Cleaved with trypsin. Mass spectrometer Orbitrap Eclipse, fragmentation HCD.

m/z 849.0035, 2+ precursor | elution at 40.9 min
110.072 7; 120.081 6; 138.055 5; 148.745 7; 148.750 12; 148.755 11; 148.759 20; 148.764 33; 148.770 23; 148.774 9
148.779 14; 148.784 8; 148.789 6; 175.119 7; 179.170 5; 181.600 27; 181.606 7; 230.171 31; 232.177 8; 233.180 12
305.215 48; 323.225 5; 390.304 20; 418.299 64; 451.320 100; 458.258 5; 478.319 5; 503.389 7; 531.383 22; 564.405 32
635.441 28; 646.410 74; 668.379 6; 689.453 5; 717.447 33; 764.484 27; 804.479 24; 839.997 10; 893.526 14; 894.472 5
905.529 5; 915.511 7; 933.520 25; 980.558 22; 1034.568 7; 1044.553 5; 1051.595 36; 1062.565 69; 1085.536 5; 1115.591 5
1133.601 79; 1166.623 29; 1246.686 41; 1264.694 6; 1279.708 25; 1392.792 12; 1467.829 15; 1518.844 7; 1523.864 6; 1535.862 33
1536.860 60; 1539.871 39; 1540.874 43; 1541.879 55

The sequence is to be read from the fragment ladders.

Neutral mass 1695.992 Da (precursor m/z 849.0035, 2+).

Starting from water plus a proton (19.018), the y series reads from the C-terminus:
y1 451.320: +432.302 = K(+304.21)
y2 564.405: +113.085 = L/I
y3 635.441: +71.036 = A
y4 764.484: +129.043 = E
y5 893.526: +129.042 = E
y6 980.558: +87.032 = S
y7 1051.595: +71.037 = A
y8 1166.623: +115.028 = D
y9 1279.708: +113.085 = L/I
Final y -> MH+: 417.29 = L/I with the terminal +304.21

b ladder, starting at 1.007 for a proton, read from the N-terminus:
b1 418.299: +417.292 = L/I with the terminal +304.21
b2 531.383: +113.084 = L/I
b3 646.410: +115.027 = D
b4 717.447: +71.037 = A
b5 804.479: +87.032 = S
b6 933.520: +129.041 = E
b7 1062.565: +129.045 = E
b8 1133.601: +71.036 = A
b9 1246.686: +113.085 = L/I
From the final b ion to the full peptide (MH+, water subtracted): 432.30 = K(+304.21)

The spectrum matches (tmtpro)-LLDASEEAIK(tmtpro), whose calculated mass is 1695.990 Da. Note that the steps do not separate L from I.

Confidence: secure
Peaks accounted for:
451.320  y1
564.405  y2
635.441  y3
764.484  y4
893.526  y5
980.558  y6
1051.595  y7
1166.623  y8
1279.708  y9
418.299  b1
531.383  b2
646.410  b3
717.447  b4
804.479  b5
933.520  b6
1062.565  b7
1133.601  b8
1246.686  b9
1034.568  y7-NH3
915.511  b6-H2O
1044.553  b7-H2O
1115.591  b8-H2O
390.304  a1
503.389  a2
689.453  a4
905.529  a6
839.997  precursor-H2O 2+
305.215  tag ion